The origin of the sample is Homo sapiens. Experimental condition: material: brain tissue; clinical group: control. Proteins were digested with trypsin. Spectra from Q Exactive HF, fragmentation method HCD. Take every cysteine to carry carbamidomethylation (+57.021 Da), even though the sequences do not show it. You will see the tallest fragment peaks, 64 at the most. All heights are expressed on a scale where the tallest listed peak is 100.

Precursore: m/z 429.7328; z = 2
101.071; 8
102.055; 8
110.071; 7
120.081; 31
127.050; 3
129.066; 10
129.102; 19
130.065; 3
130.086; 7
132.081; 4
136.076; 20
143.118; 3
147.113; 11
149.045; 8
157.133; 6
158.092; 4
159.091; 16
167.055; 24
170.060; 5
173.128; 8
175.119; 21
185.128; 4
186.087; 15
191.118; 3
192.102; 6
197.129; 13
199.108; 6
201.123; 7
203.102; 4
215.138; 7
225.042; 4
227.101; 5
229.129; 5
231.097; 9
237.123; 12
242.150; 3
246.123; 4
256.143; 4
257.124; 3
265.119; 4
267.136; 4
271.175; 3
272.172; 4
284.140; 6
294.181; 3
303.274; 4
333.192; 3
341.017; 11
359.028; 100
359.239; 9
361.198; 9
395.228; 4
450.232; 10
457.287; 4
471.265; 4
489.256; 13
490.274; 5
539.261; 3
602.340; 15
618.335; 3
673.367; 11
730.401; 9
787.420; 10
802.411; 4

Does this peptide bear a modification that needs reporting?
No, there is none to report.

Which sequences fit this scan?
AGGALQWR
Est. probability: 0.99
Close rivals: none

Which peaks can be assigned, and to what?
mz,ion
175.119,y1
159.091,imm W
602.340,y4
186.087,b3
489.256,y3
787.420,y7
129.066,b2
730.401,y6
361.198,y2
101.071,a2
229.129,a4
158.092,a3
257.124,b4
242.150,GAL internal

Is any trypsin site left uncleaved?
Count: 0.